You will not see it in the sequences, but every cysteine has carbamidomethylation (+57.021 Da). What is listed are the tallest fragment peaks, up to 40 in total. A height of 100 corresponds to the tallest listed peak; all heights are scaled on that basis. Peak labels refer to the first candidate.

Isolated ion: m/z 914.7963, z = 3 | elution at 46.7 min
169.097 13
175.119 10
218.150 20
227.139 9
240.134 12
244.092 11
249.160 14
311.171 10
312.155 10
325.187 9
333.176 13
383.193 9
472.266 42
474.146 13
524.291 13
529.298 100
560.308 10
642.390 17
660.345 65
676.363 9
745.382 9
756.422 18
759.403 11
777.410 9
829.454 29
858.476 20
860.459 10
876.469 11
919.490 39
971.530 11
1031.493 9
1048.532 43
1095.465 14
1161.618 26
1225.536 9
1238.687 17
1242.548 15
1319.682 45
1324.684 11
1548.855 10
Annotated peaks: y5 at 529.30, y9 at 1048.53, y8 at 919.49, y10 at 1161.62, b8-H2O at 858.48, y2 at 218.15, y7 at 756.42, y6 at 642.39, a2 at 249.16, y3 at 333.18, internal-GEG at 244.09, b8 at 876.47, b7-H2O at 759.40, y11 at 1324.68, internal-PVD at 312.16, b6 at 676.36, internal-PVDA at 383.19, internal-NLP at 325.19, b7 at 777.41, y9-NH3 at 1031.49
Top candidate: LYQTAVTVIGEGGEYLEYNLPVDAK
P(correct): 0.99
Formula: C125H192N28O41 | Calculated monoisotopic mass: 2741.3800 Da | Matched intensity: 53% | Bonds covered: 12 of 24 | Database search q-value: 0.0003 | Observed mass: 2741.367 Da | Stretches of unproven order: L1-V6, I9-E14, P21-V22, A24-K25

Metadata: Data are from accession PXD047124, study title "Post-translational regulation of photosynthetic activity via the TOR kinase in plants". The sample analysed here came from Nicotiana benthamiana. Experimental condition: material: leaf; treatment: biotin labelling; extract: streptavidin enrichment of biotinylated proteins. Enzyme: trypsin. Mass spectrometer Q Exactive, fragmentation HCD.